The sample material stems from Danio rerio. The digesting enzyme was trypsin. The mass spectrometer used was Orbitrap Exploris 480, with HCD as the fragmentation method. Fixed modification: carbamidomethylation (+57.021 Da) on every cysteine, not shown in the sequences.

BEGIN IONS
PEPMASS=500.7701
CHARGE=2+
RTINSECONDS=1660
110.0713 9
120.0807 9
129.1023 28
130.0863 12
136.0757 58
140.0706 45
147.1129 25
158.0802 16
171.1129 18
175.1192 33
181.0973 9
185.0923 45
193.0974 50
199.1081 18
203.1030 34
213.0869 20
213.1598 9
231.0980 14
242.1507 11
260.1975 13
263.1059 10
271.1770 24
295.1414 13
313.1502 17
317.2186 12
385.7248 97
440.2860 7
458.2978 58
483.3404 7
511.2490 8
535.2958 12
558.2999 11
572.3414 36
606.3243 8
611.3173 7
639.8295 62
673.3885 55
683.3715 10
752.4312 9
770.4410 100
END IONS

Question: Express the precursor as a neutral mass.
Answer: Mass (neutral) 999.526 Da, computed as (m/z − 1.00728) × 2.

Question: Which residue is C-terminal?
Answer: Residue: lysine (K).

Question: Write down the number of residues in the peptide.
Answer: The peptide is 9 residues long.

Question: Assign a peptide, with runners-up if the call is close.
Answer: ETPTNPTLK
Reliability: firm

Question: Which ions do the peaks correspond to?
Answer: 129.1023 y1-H2O, 130.0863 y1-NH3, 147.1129 y1, 171.1129 TP-CO internal, 181.0973 TP-H2O internal, 199.1081 TP internal, 203.1030 a2, 213.0869 b2-H2O, 231.0980 b2, 260.1975 y2, 295.1414 PTN-H2O internal, 313.1502 PTN internal, 385.7248 y7++, 440.2860 y4-H2O, 458.2978 y4, 511.2490 PTNPT internal, 572.3414 y5, 673.3885 y6, 752.4312 y7-H2O, 770.4410 y7

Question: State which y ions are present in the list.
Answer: y1, y2, y4, y5, y6 and y7.